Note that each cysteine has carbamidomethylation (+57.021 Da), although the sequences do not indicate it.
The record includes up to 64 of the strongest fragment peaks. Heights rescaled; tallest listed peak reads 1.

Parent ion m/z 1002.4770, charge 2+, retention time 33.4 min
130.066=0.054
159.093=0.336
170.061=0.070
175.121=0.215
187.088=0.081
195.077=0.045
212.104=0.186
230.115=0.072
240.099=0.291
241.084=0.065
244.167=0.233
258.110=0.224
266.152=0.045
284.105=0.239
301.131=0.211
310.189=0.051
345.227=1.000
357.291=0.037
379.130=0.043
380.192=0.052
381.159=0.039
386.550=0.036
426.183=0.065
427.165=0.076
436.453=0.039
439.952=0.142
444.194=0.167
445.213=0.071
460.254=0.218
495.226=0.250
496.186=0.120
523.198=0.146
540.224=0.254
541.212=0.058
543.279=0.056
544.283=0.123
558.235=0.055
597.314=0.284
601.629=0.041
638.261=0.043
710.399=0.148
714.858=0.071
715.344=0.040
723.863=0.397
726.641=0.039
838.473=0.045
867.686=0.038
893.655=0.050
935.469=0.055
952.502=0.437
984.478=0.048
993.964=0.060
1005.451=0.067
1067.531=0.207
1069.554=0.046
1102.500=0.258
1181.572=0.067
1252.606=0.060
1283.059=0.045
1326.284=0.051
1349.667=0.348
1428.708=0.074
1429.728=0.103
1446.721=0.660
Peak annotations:
159.09 → immonium W
175.12 → y1
212.10 → int(NP)
230.12 → a2
240.10 → b2-H2O
241.08 → b2-NH3
258.11 → b2
266.15 → int(PPA)
301.13 → int(WN)
345.23 → y3
426.18 → b3-H2O
427.17 → b3-NH3
444.19 → b3
460.25 → y4
495.23 → int(PPAND)
540.22 → b4-H2O
541.21 → b4-NH3
558.24 → b4
597.31 → y5
638.26 → b5-NH3
710.40 → y6
714.86 → y13-H2O++
715.34 → y13-NH3++
723.86 → y13++
935.47 → y8-NH3
952.50 → y8
993.96 → precursor-NH3++
1067.53 → y9
1181.57 → y10
1252.61 → y11
1349.67 → y12
1428.71 → y13-H2O
1446.72 → y13
Peptide call: QEWNPPANDNQLHDGLR
Probability correct: 99%
Other contenders: none
Mods: none
Chemical formula: C85H126N28O29
Calculated mass: 2002.9246 Da
Intensity explained: 73%
Bonds covered: 13 of 16
Protein match: Biorientation of chromosomes in cell division protein 1-like 2 (BOD1L2, Q8IYS8)
Location: 87-103
Taxon: Homo sapiens
Stretches of unproven order: Q1-E2, N10-Q11, G15-L16

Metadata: The sample was taken from Homo sapiens. Enzyme used for proteolysis: trypsin. The fragments were produced by HCD.